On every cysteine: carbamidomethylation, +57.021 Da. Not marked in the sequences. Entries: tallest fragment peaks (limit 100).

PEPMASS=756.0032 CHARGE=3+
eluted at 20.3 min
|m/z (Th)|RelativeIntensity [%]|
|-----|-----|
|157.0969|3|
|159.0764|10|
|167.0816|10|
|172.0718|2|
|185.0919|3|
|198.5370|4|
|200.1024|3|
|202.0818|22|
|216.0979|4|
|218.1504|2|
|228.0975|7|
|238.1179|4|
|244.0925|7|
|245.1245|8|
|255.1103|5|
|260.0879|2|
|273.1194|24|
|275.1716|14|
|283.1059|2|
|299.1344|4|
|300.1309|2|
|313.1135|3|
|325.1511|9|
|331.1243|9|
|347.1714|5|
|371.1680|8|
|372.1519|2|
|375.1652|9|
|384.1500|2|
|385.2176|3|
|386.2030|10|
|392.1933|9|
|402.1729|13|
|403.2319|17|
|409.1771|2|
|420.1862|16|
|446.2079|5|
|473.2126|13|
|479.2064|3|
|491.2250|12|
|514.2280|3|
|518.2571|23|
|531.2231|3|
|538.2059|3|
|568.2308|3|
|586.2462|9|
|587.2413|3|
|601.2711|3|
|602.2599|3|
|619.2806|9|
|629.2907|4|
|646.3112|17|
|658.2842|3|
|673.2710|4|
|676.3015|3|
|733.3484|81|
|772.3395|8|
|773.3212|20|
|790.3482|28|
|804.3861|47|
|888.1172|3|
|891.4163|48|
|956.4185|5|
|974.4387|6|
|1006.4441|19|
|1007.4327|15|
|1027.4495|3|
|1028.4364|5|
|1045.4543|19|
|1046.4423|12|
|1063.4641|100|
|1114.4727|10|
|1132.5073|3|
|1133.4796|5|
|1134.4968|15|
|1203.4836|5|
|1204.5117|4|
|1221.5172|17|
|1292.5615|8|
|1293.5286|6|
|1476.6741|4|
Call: SGGAFAQGNPSASAGDSASQN(deam)QGAK - 0.99
Elemental formula: C90H140N30O39
Error: -0.7 ppm
Intensity explained: 88%
Cleavages seen: 20 of 24
Observed mass: 2264.988 Da
Residues the ladder does not order: S1-G3, P10-S11, A24-K25
Matched peaks: 218.1504: y2, 275.1716: y3, 403.2319: y4, 518.2571: y5, 646.3112: y6, 733.3484: y7, 804.3861: y8, 891.4163: y9, 446.2079: y9^2, 1006.4441: y10, 1063.4641: y11, 1134.4968: y12, 1221.5172: y13, 1292.5615: y14, 1476.6741: y16, 202.0818: b3, 273.1194: b4, 420.1862: b5, 491.2250: b6, 619.2806: b7, 676.3015: b8, 790.3482: b9, 974.4387: b11, 1045.4543: b12, 1132.5073: b13, 385.2176: y4-H2O, 386.2030: y4-NH3, 629.2907: y6-NH3, 1046.4423: y11-NH3, 1204.5117: y13-NH3, 255.1103: b4-H2O, 402.1729: b5-H2O, 473.2126: b6-H2O, 601.2711: b7-H2O, 602.2599: b7-NH3, 658.2842: b8-H2O, 772.3395: b9-H2O, 773.3212: b9-NH3, 956.4185: b11-H2O, 1027.4495: b12-H2O, 1028.4364: b12-NH3, 1114.4727: b13-H2O, 245.1245: a4, 392.1933: a5, 157.0969: int(PS-CO), 159.0764: int(SA), 167.0816: int(PS-H2O), 172.0718: int(GN), 185.0919: int(PS), 200.1024: int(AQ), 216.0979: int(SQ), 244.0925: int(QN(deam)), 260.0879: int(GDS), 299.1344: int(NPS), 300.1309: int(QGN), 313.1135: int(SQN(deam)-H2O), 331.1243: int(SQN(deam)), 347.1714: int(FAQ), 371.1680: int(AQGN), 372.1519: int(QN(deam)Q)

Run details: organism=Sordaria macrospora. Sample conditions: strain: R19027 (wild type); genotype: wild type; genome: PRJNA391581; material: mycelium; time: 7 days; medium: BMM liquid medium; method: trypsin digestion, pH 8. The enzyme used for digestion was trypsin.